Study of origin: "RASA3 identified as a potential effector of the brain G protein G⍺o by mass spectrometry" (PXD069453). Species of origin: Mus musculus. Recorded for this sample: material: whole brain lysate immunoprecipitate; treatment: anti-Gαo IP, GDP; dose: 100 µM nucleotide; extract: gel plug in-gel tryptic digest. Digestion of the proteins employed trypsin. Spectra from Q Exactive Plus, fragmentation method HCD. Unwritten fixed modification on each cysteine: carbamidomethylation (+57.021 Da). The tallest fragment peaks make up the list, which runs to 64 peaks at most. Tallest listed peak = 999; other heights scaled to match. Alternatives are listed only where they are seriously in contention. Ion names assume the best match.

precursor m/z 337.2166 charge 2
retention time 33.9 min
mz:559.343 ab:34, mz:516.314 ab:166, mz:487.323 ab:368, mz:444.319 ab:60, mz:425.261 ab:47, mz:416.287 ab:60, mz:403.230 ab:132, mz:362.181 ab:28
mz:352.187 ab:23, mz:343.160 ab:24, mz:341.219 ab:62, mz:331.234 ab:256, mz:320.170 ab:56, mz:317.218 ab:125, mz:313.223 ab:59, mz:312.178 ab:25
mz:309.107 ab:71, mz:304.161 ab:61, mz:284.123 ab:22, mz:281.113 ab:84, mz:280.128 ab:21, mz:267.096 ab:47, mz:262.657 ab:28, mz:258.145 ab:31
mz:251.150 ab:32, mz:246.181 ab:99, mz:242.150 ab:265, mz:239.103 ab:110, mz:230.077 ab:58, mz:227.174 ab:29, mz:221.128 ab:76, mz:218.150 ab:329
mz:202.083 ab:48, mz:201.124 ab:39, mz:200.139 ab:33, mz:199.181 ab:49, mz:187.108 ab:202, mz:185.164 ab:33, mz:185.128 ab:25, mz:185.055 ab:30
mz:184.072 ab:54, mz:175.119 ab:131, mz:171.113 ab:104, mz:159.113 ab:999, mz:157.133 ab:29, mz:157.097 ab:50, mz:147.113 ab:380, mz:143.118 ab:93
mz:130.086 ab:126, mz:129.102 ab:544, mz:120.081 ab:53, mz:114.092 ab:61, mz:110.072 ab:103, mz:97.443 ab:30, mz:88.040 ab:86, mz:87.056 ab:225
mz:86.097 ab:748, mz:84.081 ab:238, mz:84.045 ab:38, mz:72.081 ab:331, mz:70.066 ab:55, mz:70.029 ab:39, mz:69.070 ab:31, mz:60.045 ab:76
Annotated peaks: 147.113: y1, 246.181: y2, 317.218: y3, 416.287: y4, 487.323: y5, 187.108: b2, 258.145: b3, 129.102: y1-H2O, 130.086: y1-NH3, 60.045: a1, 159.113: a2, 242.150: internal-AVA, 341.219: internal-VAVA, 72.081: imm V, 84.081: imm K-NH3
Match: SVAVAVK
Probability correct: 0.98
Monoisotopic mass: 672.4170 Da; Precursor mass error: +2.4 ppm; Bond coverage: 5 of 6; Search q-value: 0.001; Precursor neutral mass: 672.419 Da; Residues the ladder does not order: S1-V2